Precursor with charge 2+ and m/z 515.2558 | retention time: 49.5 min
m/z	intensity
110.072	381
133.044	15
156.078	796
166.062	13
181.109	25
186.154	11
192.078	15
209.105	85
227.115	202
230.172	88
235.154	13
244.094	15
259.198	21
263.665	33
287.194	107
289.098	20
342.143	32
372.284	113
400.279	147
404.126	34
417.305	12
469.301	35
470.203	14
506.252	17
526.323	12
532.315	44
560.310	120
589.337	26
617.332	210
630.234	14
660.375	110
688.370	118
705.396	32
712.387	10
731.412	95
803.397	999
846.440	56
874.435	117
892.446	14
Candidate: [TMT6plex]-GIC[Carbamidomethyl]GADAH (confidence 99%)
PTMs: a TMT 6/10/11-plex tag on the N-terminus and carbamidomethylation on C3
Theoretical neutral mass: 1028.4912 Da
Mass error: +5.7 ppm
Matched intensity: 92%
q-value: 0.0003
Measured neutral mass: 1028.497 Da
Peptide ends: one end was not made by the enzyme
Fragment ions: 156.078 y1, 227.115 y2, 342.143 y3, 470.203 y5, 630.234 y6, 287.194 b1, 400.279 b2, 560.310 b3, 617.332 b4, 688.370 b5, 803.397 b6, 874.435 b7, 209.105 y2-H2O, 259.198 a1, 372.284 a2, 532.315 a3, 589.337 a4, 660.375 a5, 846.440 a7, 506.252 p-H2O^2, 244.094 internal GAD, 289.098 internal C[Carbamidomethyl]GA, 404.126 internal C[Carbamidomethyl]GAD, 110.072 Imm-H, 133.044 Imm-C(cam), 230.172 intact tag

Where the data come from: Origin (species): Desulfitobacterium hafniense DCB-2. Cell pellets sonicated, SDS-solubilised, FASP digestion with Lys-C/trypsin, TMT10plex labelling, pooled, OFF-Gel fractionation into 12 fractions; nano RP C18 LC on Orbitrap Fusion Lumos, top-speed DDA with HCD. Sample conditions: strain: DCB-2; material: cells; extract: OFF-Gel peptide fraction; fraction: 05. Proteolysis: trypsin. Instrument: Orbitrap Fusion Lumos; fragmentation: HCD.